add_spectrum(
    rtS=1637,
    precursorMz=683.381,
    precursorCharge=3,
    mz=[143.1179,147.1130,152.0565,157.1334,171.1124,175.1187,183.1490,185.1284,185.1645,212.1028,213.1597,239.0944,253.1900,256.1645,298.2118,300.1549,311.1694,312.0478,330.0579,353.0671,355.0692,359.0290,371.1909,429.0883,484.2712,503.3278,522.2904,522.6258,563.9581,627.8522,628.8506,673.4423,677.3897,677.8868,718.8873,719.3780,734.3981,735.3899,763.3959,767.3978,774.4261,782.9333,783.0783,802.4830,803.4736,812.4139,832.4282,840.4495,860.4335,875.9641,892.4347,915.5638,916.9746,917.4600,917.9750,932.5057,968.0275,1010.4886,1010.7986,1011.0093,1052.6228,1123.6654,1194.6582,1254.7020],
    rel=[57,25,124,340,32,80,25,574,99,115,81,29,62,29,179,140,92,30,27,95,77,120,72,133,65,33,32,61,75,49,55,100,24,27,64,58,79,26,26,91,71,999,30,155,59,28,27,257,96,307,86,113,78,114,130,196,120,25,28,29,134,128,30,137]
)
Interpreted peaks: {"147.11": "y1", "503.33": "y4", "673.44": "y6", "802.48": "y7", "915.56": "y8", "1052.62": "y9", "1123.67": "y10", "1254.70": "y11", "627.85": "y11++", "677.39": "y12++", "734.40": "y13++", "782.93": "y14++", "840.45": "y15++", "875.96": "y16++", "932.51": "y17++", "968.03": "y18++", "185.13": "b2", "298.21": "b3", "484.27": "b5", "774.43": "y14-NH3++", "157.13": "a2", "143.12": "int GL-CO", "171.11": "int GL", "212.10": "int PN", "256.16": "int ALA", "300.15": "int LAD", "311.17": "int PNV", "371.19": "int ALAD", "677.89": "y12++ iso1"}
Best candidate: IALADPNVMAHLEGLTVRK (almost certain)
PTMs: none
Molecular formula: C90H154N26O26S
Theoretical neutral mass: 2047.1248 Da
Matched intensity: 68%
Cleavages seen: 15 of 18
Protein: Leucine--tRNA ligase (leuS, B8GW27)
Residues: 829-847
Species: Caulobacter vibrioides
Observed mass: 2047.121 Da
Residues whose order the peaks leave open: G14-L15, T16-R18

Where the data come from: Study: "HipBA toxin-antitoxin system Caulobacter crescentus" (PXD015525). The sample derives from Caulobacter vibrioides NA1000. The study examines three hipBA toxin-antitoxin modules in Caulobacter crescentus and their role in antibiotic persistence and phosphorylation of aminoacyl-tRNA synthetases. These runs are an initial phosphoproteome of unstressed wild-type NA1000 in exponential growth, analysed as strong cation exchange fractions enriched for phosphopeptides. Recorded for this sample: strain: NA1000; material: cells; genotype: wild type; time: exponential phase; medium: PYE; extract: SCX fraction, IMAC phosphopeptide enrichment. Peptides were produced with trypsin as the protease. Fragmentation: HCD; instrument: Q Exactive.